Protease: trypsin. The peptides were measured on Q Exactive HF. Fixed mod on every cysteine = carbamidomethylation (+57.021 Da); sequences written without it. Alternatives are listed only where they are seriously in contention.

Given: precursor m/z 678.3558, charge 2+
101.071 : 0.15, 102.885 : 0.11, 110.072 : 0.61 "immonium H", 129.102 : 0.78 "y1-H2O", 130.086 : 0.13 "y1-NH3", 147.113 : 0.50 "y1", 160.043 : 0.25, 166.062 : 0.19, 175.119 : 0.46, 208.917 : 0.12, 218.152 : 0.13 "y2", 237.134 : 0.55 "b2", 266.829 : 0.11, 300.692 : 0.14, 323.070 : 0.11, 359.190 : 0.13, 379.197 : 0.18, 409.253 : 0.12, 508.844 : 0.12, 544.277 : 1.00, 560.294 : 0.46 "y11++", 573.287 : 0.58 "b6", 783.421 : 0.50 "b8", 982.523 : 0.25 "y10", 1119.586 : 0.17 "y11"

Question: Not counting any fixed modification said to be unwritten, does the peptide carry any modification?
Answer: No, nothing to report.

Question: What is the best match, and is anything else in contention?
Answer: VHHGAAPIPEEAK
Assignment confidence: 0.99